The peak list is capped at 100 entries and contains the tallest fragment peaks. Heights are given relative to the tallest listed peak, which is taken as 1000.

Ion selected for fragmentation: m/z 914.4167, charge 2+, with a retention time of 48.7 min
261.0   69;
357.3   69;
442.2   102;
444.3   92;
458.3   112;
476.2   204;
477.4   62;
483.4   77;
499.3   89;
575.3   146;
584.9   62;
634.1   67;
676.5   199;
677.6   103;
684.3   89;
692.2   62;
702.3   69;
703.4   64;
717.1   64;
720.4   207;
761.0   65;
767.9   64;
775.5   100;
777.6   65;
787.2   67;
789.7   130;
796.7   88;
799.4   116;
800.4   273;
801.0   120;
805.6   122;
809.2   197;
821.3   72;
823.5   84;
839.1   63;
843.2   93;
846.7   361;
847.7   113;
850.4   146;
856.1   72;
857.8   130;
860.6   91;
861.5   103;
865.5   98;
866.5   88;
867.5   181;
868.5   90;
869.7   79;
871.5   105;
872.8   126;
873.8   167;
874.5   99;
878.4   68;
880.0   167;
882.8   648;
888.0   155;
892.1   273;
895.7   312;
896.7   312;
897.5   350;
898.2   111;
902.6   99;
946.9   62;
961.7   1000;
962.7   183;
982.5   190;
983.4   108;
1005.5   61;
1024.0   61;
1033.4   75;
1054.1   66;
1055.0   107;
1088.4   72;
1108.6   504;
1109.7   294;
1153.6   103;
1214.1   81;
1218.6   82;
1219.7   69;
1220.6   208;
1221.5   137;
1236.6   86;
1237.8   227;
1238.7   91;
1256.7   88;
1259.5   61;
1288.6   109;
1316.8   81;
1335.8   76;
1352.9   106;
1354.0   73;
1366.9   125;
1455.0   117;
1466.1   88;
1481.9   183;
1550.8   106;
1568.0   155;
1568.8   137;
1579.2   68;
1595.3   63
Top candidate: LM[+15.9949]NSEEFN[+0.9840]GLTVEEAK
ID confidence: confident
Modifications: oxidation on M2 and deamidation on N8; Elemental formula: C77H122N18O31S; Calculated mass: 1826.8244 Da; Mass error: -3.0 ppm; Protein match: Leucine--tRNA ligase (leuS, A0A1M6BID4); Position in protein: 384-399; Taxon: Butyrivibrio fibrisolvens; Measured neutral mass: 1826.819 Da
Identified fragments: b3-H2O = 357.3, b4-H2O = 444.3, y4-H2O = 458.3, y4 = 476.2, y4 isotope = 477.4, y5 = 575.3, y6 = 676.5, y6 isotope = 677.6, b6-H2O = 702.3, b6 = 720.4, y7 = 789.7, y8 = 846.7, y8 isotope = 847.7, b7-NH3 = 850.4, b7 = 867.5, b7 isotope = 868.5, y9 = 961.7, y9 isotope = 962.7, b8 = 982.5, b8 isotope = 983.4, y10 = 1108.6, y10 isotope = 1109.7, b11-NH3 = 1236.6, y11 = 1237.8, y11 isotope = 1238.7, b12-NH3 = 1335.8, b12 = 1352.9, b12 isotope = 1354.0, y12 = 1366.9, b13 = 1481.9, y14-NH3 = 1550.8, y14 = 1568.0, y14 isotope = 1568.8

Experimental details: Pellets sonicated, supernatant proteins enriched with StrataClean beads; SDS-PAGE lanes cut and in-gel digested (pairwise pellets: S-Trap plus basic pH RP fractionation). C18 nanoLC 100 min gradient, CID on LTQ Orbitrap, Orbitrap Velos Pro or Orbitrap Elite. Protein digestion was performed with trypsin. Fragmentation type: CID. Low-resolution MS/MS; allow 0.5 m/z on fragment masses.